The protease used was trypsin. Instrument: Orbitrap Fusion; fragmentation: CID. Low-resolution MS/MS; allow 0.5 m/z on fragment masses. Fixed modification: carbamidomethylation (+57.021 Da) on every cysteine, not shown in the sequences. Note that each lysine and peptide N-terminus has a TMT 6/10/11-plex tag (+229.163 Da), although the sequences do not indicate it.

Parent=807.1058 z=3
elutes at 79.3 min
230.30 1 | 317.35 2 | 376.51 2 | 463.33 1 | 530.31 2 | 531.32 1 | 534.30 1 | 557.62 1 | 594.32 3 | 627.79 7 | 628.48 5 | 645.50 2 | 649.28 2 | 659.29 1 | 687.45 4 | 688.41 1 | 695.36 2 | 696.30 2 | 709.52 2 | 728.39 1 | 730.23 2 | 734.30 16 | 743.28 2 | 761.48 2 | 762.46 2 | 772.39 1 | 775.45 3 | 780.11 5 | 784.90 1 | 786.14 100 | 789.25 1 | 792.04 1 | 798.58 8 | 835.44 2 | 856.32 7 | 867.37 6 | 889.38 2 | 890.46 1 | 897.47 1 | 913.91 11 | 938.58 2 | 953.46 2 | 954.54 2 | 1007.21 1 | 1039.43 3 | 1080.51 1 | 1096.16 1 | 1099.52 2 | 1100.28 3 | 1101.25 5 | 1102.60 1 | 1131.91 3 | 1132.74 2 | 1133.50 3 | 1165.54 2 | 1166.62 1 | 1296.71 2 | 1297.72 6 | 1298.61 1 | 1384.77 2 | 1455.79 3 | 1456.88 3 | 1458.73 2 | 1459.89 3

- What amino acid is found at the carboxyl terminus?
  Lysine, symbol K.

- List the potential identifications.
  LSQEPIKPDEDDAM[+15.9949]K, 99%

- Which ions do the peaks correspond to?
  530.31 a3, 594.32 y3, 627.79 b7^2, 687.45 b4, 688.41 b4 iso1, 734.30 b9^2, 798.58 b10^2, 856.32 b11^2, 913.91 b12^2, 1039.43 y14^2, 1165.54 y8, 1166.62 y8 iso1

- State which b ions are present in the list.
  b4, b7, b9, b10, b11 and b12.

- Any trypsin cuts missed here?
  No, none.

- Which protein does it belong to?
  Deoxyhypusine synthase (PAPYR_7741, A0ABQ8UEW5), residues 75 to 89.

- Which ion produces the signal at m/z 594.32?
  m/z 594.32 is assigned as y3, that is, the last 3 residues (AMK), charge 1+.